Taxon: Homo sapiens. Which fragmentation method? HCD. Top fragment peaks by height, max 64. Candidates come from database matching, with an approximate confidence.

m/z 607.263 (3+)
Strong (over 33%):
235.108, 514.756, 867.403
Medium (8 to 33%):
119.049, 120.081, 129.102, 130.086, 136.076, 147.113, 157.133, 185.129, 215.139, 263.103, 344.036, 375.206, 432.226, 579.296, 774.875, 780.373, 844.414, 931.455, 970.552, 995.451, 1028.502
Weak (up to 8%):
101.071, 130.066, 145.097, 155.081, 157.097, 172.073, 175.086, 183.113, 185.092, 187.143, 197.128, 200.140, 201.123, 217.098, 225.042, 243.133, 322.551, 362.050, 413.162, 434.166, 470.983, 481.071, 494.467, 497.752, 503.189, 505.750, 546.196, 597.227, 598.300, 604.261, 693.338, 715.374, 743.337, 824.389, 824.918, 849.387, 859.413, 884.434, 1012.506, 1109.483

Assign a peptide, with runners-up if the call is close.
DFGNYNNQSSNFGPMK
Confidence: almost certain, 99%

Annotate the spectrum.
{"imm. Q": 101.071, "imm. F": 120.081, "y1-H2O": 129.102, "y1-NH3": 130.086, "imm. Y": 136.076, "y1": 147.113, "int(GP)": 155.081, "int(GN)": 172.073, "a2": 235.108, "b2": 263.103, "y3": 375.206, "y4": 432.226, "b4": 434.166, "y5": 579.296, "b5": 597.227, "y6": 693.338, "y7": 780.373, "y8-H2O": 849.387, "y8": 867.403, "y9": 995.451}

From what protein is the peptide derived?
Heterogeneous nuclear ribonucleoprotein A1 (HNRNPA1, P09651), residues 314 to 329; the same sequence is also encoded elsewhere (other genes: 2).

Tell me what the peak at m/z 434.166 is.
m/z 434.166 represents b4, namely the first 4 residues (DFGN), charge 1+.

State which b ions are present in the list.
b2, b4 and b5.

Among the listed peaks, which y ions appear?
y1, y3, y4, y5, y6, y7, y8 and y9.